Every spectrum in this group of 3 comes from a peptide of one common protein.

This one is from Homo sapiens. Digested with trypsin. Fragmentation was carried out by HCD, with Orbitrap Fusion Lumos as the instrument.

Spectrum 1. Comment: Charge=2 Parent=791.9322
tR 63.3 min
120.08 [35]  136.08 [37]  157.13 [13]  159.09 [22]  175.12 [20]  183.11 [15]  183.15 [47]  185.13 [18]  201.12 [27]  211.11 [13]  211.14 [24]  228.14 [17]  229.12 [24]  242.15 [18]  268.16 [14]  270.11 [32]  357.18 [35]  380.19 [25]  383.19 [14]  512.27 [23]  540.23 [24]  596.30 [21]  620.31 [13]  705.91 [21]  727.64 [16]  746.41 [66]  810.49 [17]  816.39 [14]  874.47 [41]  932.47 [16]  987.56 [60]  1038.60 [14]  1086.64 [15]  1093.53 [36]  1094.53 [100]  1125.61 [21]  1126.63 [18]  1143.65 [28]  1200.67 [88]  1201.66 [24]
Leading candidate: GDPLGGVISNYLLEK(+8) [99%]
Labelled peaks:
120.08 [35][none]  136.08 [37][imm(Y)]  157.13 [13][none]  159.09 [22][none]  175.12 [20][none]  183.11 [15][none]  183.15 [47][none]  185.13 [18][none]  201.12 [27][none]  211.11 [13][none]  211.14 [24][none]  228.14 [17][int(LGG)]  229.12 [24][none]  242.15 [18][none]  268.16 [14][int(PLG)]  270.11 [32][b3]  357.18 [35][none]  380.19 [25][none]  383.19 [14][b4]  512.27 [23][none]  540.23 [24][none]  596.30 [21][b7]  620.31 [13][none]  705.91 [21][y13++]  727.64 [16][none]  746.41 [66][none]  810.49 [17][none]  816.39 [14][none]  874.47 [41][y7]  932.47 [16][none]  987.56 [60][y8]  1038.60 [14][none]  1086.64 [15][y9]  1093.53 [36][none]  1094.53 [100][none]  1125.61 [21][none]  1126.63 [18][none]  1143.65 [28][y10]  1200.67 [88][y11]  1201.66 [24][none]

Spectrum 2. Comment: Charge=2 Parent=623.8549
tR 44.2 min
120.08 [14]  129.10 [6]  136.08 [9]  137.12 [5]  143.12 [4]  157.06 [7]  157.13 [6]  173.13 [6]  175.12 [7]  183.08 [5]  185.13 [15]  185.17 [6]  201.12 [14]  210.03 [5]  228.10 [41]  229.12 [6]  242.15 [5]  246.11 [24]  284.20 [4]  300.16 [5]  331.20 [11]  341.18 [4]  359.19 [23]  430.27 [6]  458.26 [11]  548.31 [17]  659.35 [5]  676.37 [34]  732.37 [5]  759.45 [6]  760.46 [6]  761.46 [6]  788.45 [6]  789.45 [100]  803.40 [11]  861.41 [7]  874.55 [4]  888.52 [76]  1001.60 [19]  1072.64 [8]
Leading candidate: SSALVIQSYIR(+10) [99%]
Labelled peaks:
120.08 [14][none]  129.10 [6][none]  136.08 [9][imm(Y)]  137.12 [5][none]  143.12 [4][none]  157.06 [7][b2-H2O]  157.13 [6][none]  173.13 [6][none]  175.12 [7][none]  183.08 [5][none]  185.13 [15][y1]  185.17 [6][none]  201.12 [14][none]  210.03 [5][none]  228.10 [41][b3-H2O]  229.12 [6][none]  242.15 [5][int(IQ)]  246.11 [24][b3]  284.20 [4][int(ALV)]  300.16 [5][none]  331.20 [11][a4]  341.18 [4][b4-H2O]  359.19 [23][b4]  430.27 [6][a5]  458.26 [11][b5]  548.31 [17][y4]  659.35 [5][y5-NH3]  676.37 [34][y5]  732.37 [5][none]  759.45 [6][none]  760.46 [6][none]  761.46 [6][none]  788.45 [6][none]  789.45 [100][y6]  803.40 [11][none]  861.41 [7][none]  874.55 [4][none]  888.52 [76][y7]  1001.60 [19][y8]  1072.64 [8][y9]

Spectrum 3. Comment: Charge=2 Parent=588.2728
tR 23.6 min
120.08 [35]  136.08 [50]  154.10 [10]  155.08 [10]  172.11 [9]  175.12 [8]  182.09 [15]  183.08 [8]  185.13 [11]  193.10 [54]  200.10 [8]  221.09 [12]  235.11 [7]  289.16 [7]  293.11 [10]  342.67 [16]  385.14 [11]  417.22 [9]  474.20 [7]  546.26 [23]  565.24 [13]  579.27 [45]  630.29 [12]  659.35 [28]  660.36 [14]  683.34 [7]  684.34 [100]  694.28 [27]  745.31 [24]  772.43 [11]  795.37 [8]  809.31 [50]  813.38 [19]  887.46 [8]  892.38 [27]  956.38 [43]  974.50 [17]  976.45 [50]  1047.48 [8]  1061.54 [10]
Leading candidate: QAYEPC(cam)LER(+10) [99%]
Labelled peaks:
120.08 [35][none]  136.08 [50][imm(Y)]  154.10 [10][none]  155.08 [10][none]  172.11 [9][a2]  175.12 [8][none]  182.09 [15][b2-H2O]  183.08 [8][b2-NH3]  185.13 [11][y1]  193.10 [54][none]  200.10 [8][b2]  221.09 [12][none]  235.11 [7][int(AY)]  289.16 [7][none]  293.11 [10][int(YE)]  342.67 [16][y5++]  385.14 [11][none]  417.22 [9][none]  474.20 [7][b4-H2O]  546.26 [23][none]  565.24 [13][none]  579.27 [45][p-H2O++]  630.29 [12][none]  659.35 [28][none]  660.36 [14][none]  683.34 [7][none]  684.34 [100][y5]  694.28 [27][none]  745.31 [24][none]  772.43 [11][none]  795.37 [8][y6-H2O]  809.31 [50][none]  813.38 [19][y6]  887.46 [8][none]  892.38 [27][none]  956.38 [43][none]  974.50 [17][none]  976.45 [50][y7]  1047.48 [8][y8]  1061.54 [10][none]

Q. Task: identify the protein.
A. Unconventional myosin-Ib (MYO1B, O43795).

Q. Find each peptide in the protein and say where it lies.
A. GDPLGGVISNYLLEK (178-192), QAYEPCLER (636-644), SSALVIQSYIR (752-762).

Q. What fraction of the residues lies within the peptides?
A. Of the 1136 residues in the protein, the peptides cover 35, or 3%.